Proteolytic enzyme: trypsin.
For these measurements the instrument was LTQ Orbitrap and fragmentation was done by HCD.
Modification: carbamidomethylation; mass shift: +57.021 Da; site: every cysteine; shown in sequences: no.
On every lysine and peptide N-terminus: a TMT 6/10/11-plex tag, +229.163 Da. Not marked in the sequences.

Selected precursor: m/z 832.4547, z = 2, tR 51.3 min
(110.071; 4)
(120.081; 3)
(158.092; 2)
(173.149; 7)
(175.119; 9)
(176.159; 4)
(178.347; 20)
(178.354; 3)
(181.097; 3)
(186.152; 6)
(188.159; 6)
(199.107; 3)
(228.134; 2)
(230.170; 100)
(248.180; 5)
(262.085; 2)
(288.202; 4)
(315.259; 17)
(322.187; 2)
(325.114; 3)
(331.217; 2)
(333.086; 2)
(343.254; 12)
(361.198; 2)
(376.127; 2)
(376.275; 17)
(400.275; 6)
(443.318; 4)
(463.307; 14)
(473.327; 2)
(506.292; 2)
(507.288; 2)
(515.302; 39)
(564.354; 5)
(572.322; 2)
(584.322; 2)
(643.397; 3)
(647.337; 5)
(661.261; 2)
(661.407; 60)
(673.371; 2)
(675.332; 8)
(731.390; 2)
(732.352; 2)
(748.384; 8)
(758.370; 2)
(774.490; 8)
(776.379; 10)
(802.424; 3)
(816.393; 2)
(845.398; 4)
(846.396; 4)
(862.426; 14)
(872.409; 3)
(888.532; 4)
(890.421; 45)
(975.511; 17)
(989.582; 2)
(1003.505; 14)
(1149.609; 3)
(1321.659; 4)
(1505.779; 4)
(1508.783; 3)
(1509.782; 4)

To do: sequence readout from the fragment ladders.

The precursor m/z of 832.4547 at charge 2+ translates to a neutral mass of 1662.895 Da.

y ions: C-terminus first, starting mass water plus a proton (19.018):
y1 376.275: +357.257 = K(+229.16)
y2 463.307: +87.032 = S
y3 564.354: +101.047 = T
y4 661.407: +97.053 = P
y5 774.490: +113.083 = L/I
y6 888.532: +114.042 = N
y7 989.582: +101.050 = T
y8 1149.609: +160.027 = C(+57.02)
y10 1321.659: +172.050 = a gap, perhaps D + G
Step from the last y ion to MH+: 342.24 = L/I with the terminal +229.16

From a start of one proton (1.007), the b ions read from the N-terminal end:
b1 343.254: +342.247 = L/I with the terminal +229.16
b2 400.275: +57.021 = G
b3 515.302: +115.027 = D
b4 675.332: +160.030 = C(+57.02)
b5 776.379: +101.047 = T
b6 890.421: +114.042 = N
b7 1003.505: +113.084 = L/I

Match: IGDCTNLPTSK, calculated mass 1662.902 Da. Note that the steps do not separate L from I.

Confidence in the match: 0.99
Assignments:
181.097,int(PT-H2O)
199.107,int(PT)
228.134,int(NL)
230.170,tag ion
262.085,int(CT)
315.259,a1
333.086,int(GDC)
343.254,b1
376.127,int(CTN)
376.275,y1
400.275,b2
463.307,y2
515.302,b3
564.354,y3
643.397,y4-H2O
647.337,a4
661.407,y4
675.332,b4
748.384,a5
758.370,b5-H2O
774.490,y5
776.379,b5
862.426,a6
872.409,b6-H2O
888.532,y6
890.421,b6
975.511,a7
989.582,y7
1003.505,b7
1149.609,y8
1321.659,y10